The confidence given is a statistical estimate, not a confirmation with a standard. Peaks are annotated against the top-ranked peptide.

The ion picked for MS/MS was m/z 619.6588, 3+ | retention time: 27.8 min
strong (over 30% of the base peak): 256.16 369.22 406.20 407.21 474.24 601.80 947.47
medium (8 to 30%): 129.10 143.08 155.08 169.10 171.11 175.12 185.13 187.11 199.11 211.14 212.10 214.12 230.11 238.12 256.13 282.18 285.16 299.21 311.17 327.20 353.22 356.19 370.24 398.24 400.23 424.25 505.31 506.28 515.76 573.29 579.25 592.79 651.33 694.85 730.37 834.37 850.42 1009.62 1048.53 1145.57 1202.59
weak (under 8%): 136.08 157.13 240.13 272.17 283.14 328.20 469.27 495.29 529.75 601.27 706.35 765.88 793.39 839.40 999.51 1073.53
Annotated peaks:
175.12: y1 +R
272.17: y2 +P
369.22: y3 +P
506.28: y4 +H
793.39: y7 +SAE
850.42: y8 +G
947.47: y9 +P
474.24: y9^2
1048.53: y10 +T
1145.57: y11 +P
573.29: y11^2
1202.59: y12 +G
601.80: y12^2
651.33: y13^2 +V
694.85: y14^2 +S
730.37: y15^2 +A
765.88: y16^2 +A
143.08: b2 +AA
256.16: b3 +L
327.20: b4 +A
398.24: b5 +A
469.27: b6 +A
515.76: y10-18^2
592.79: y12-18^2
299.21: a4
155.08: int(GP)
157.13: int(AL-28)
169.10: int(SV-18)
171.11: int(PT-28)
185.13: int(AL)
187.11: int(SV)
199.11: int(PT)
212.10: int(AAS-18)
214.12: int(AAA)
230.11: int(AAS)
238.12: int(GPT-18)
256.13: int(GPT)
579.25: int(PGSAEH)
Candidate peptides:
1) AALAAASVGPTPGSAEHPPR (99%)
Chemical formula: C80H129N25O26
Monoisotopic mass: 1855.9541 Da
Mass error: +0.3 ppm
Explained intensity: 70%
Source protein: LUD domain-containing protein (FRAAL3347, Q0RKG7)
Residues: 83-102
Order taken from the database: S14-E16

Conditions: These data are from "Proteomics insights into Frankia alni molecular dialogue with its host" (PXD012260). Species: Frankia alni ACN14a. Proteins briefly run into SDS-PAGE, excised as a single band, trypsin-digested; peptides analysed by nanoLC-MS/MS on a Q Exactive HF. Enzyme: trypsin.